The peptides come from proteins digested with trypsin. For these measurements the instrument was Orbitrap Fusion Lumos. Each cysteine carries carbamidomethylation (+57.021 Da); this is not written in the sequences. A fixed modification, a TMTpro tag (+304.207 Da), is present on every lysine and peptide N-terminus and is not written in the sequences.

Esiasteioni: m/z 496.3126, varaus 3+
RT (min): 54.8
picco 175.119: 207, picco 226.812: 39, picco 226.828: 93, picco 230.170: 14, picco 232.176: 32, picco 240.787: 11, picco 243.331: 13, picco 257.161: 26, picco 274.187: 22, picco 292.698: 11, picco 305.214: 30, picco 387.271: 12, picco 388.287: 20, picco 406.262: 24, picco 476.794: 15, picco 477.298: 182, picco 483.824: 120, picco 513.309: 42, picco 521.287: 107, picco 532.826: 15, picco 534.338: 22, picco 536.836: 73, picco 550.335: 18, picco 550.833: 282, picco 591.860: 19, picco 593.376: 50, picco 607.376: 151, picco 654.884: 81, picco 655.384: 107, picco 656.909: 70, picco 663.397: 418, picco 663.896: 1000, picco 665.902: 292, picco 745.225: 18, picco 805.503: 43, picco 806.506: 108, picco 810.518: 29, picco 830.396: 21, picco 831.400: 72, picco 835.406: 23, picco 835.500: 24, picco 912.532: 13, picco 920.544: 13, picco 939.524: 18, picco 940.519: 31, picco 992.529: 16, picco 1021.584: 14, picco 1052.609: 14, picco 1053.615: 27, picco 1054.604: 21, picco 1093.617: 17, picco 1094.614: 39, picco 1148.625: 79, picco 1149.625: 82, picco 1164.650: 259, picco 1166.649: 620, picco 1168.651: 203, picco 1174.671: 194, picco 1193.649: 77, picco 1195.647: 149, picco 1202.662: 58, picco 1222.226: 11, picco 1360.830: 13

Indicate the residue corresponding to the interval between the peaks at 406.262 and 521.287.
The spacing comes out at 115.025. That corresponds to aspartate (D), residue mass 115.027.

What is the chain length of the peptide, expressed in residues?
Its length is 7 residues.

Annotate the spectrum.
[(175.119, "y(1) +R"), (274.187, "y(2) +V"), (387.271, "y(3) +I"), (534.338, "y(4) +F"), (483.824, "y(5)++ +K"), (406.262, "b(1) +T"), (521.287, "b(2) +D"), (477.298, "b(3)++ +K"), (550.833, "b(4)++ +F"), (607.376, "b(5)++ +I"), (656.909, "b(6)++ +V"), (257.161, "y(2)-NH3"), (532.826, "y(6)-NH3++"), (305.214, "whole tag")]

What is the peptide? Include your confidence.
TDKFIVR [99%]

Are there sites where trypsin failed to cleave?
1: after K3.

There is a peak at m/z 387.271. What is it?
The signal at m/z 387.271 is annotated y(3): the last 3 residues (IVR), charge 1+.

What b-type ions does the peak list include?
b1, b2, b3, b4, b5 and b6.

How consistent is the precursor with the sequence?
From the calculated m/z, 496.3128, an error of -0.3 ppm follows.